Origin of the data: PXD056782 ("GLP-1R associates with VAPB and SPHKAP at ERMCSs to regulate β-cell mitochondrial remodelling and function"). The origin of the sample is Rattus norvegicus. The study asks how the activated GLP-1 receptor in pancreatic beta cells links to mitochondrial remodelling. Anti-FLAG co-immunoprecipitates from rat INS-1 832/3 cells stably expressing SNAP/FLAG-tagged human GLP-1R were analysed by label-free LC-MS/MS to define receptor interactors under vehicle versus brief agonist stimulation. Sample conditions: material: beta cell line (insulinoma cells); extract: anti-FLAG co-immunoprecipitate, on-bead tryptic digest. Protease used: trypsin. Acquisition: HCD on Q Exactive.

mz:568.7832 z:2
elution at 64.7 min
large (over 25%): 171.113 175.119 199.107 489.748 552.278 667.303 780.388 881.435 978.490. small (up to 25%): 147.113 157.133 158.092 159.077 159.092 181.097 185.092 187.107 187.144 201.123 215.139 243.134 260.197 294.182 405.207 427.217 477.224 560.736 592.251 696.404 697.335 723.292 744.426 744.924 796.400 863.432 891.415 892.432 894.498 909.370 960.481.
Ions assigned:
y7: 881.435
y6: 780.388
y5: 667.303
y4: 552.278
y8++: 489.748
y8: 978.490
y1: 175.119
int. PT: 199.107
int. PT-CO: 171.113
int. PT-H2O: 181.097
int. TL: 215.139
int. TL-CO: 187.144
b2: 159.077
y7-H2O: 863.432
y3: 405.207
int. PTLD: 427.217
y8-H2O: 960.481
int. SP: 185.092
y1-NH3: 158.092
Plausible peptides:
* ASPTLDFTER (0.99)
PTMs: none
Calculated mass: 1135.5510 Da
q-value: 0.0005
From protein: Synaptojanin-1 (Synj1, Q62910)
Residues: 1565-1574